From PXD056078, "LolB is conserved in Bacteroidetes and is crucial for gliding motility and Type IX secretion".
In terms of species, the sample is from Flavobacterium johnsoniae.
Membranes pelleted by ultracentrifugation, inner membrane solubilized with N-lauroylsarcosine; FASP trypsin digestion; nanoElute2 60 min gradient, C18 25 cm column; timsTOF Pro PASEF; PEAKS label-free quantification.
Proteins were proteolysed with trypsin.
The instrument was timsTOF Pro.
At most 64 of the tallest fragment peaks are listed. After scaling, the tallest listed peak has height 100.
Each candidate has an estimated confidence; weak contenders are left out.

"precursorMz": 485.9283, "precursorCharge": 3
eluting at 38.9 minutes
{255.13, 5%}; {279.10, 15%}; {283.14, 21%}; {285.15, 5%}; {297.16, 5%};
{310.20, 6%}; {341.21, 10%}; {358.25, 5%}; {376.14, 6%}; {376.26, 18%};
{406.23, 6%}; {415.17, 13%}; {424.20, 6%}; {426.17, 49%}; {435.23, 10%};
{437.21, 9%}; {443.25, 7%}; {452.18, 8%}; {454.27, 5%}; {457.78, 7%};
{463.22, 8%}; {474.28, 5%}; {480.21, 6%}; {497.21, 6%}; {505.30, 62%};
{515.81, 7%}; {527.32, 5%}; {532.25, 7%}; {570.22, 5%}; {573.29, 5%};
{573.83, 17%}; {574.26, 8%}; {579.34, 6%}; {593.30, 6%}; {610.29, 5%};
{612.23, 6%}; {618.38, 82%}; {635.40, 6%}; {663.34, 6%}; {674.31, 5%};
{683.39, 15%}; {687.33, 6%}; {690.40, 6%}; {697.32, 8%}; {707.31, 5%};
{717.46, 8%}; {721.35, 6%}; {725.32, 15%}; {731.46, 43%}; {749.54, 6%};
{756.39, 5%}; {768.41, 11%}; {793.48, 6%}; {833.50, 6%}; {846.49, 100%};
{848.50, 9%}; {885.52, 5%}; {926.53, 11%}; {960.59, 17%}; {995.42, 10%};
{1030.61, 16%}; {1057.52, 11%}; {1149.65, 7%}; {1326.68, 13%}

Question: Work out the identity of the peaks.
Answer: int. YD 279.10 | a2 283.14 | y3-H2O 358.25 | y3 376.26 | b3 426.17 | int. YDAI 463.22 | b4 497.21 | y4 505.30 | y9++ 515.81 | b5 610.29 | y5 618.38 | b6-H2O 707.31 | b6 725.32 | y6 731.46 | y7 846.49 | y9 1030.61

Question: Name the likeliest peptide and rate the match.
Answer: FYDAIDIIETKK [0.99]

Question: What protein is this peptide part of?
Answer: Small ribosomal subunit protein uS7 (rpsG, A5FMY4), residues 42 to 53.